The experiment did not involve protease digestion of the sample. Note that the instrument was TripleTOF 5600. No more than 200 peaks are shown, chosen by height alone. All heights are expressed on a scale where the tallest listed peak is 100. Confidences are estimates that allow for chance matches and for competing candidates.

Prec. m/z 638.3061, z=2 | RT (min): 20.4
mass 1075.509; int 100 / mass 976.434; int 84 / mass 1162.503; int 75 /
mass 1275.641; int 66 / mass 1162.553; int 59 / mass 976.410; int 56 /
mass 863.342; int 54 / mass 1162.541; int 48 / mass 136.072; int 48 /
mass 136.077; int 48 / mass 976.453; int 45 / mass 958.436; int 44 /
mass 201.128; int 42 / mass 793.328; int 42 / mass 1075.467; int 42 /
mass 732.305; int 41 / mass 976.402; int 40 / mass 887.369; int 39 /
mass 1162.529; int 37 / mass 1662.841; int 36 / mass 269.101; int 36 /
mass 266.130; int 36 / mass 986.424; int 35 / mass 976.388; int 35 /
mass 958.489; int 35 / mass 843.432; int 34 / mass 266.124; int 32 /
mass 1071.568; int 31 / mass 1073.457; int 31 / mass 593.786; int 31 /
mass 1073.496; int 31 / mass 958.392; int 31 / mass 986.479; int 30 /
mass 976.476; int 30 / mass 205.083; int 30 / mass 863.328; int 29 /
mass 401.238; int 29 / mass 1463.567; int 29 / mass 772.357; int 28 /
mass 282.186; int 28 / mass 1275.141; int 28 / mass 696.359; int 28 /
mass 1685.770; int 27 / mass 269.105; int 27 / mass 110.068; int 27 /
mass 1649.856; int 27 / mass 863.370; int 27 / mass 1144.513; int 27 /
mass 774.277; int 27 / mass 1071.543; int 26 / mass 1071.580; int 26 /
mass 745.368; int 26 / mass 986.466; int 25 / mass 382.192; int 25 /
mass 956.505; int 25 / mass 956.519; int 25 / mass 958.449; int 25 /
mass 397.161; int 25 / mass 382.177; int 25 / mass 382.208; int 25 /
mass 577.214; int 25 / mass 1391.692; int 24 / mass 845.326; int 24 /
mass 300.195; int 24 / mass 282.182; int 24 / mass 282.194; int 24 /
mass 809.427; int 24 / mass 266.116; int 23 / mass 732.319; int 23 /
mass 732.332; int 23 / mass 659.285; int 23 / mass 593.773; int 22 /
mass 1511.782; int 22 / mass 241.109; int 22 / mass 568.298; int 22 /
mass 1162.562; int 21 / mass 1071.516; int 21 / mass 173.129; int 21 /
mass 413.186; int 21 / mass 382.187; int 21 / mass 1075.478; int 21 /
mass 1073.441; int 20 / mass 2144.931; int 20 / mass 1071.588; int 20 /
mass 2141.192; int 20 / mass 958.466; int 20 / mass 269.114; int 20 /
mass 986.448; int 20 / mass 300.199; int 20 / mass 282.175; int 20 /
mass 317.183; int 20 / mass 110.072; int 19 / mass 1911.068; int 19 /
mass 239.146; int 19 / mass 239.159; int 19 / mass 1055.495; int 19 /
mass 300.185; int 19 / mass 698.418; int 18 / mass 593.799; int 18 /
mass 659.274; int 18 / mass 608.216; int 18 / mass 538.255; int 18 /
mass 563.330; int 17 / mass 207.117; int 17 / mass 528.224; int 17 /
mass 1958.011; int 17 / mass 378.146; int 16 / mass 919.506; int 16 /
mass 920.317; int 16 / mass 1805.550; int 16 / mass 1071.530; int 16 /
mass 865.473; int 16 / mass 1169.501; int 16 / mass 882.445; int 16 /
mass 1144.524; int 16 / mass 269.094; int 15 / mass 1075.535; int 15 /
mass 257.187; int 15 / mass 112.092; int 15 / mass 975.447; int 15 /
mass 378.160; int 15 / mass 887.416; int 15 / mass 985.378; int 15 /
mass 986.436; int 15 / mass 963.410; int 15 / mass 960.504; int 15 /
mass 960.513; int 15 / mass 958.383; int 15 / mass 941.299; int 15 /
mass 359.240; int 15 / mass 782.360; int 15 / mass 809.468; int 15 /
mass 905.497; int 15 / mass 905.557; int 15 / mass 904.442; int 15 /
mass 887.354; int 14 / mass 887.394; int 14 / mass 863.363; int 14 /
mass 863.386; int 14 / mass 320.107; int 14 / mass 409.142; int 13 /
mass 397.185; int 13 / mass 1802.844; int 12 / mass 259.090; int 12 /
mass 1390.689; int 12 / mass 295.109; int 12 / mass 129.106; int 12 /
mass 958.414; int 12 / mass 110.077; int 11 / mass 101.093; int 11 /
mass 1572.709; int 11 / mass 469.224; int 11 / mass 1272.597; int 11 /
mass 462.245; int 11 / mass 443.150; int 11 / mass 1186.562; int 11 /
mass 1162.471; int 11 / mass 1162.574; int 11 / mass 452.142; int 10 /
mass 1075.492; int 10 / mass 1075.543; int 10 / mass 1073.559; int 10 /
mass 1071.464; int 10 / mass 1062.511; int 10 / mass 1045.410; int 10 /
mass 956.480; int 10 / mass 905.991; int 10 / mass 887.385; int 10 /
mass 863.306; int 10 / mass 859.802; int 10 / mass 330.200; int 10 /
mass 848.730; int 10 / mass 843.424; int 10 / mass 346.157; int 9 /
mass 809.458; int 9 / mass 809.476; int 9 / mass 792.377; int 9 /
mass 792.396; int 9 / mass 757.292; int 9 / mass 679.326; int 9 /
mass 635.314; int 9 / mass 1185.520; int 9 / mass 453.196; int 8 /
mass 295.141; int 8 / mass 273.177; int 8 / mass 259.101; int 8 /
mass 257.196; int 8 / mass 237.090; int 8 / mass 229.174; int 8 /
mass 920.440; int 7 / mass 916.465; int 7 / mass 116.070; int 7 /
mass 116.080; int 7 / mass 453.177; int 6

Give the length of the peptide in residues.
Its length is 11 residues.

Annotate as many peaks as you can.
205.083 y2 +DA; 320.107 y3 +D; 732.305 y6 +HQF; 863.342 y7 +M; 976.410 y8 +L; 1075.478 y9 +V; 538.255 y9(2+); 1162.529 y10 +S; 201.128 b2 +IS; 300.195 b3 +V; 809.427 b7; 956.505 b8 +F; 1071.516 b9 +D; 1186.562 b10 +D; 593.786 b10(2+); 577.214 y5-H2O; 845.326 y7-H2O; 958.392 y8-H2O; 1144.513 y10-H2O; 282.182 b3-H2O; 792.396 b7-NH3; 173.129 a2; 110.072 immonium H

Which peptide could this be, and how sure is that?
ISVLMHQFDDA
Match confidence: near certain, 99%
Alternative assignments: none close

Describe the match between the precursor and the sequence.
Error +0.9 ppm vs. calculated m/z 638.3055.

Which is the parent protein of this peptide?
Calcium-transporting ATPase type 2C member 1 (ATP2C1, P98194), residues 93 to 103.

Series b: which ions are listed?
b2, b3, b7, b8, b9 and b10.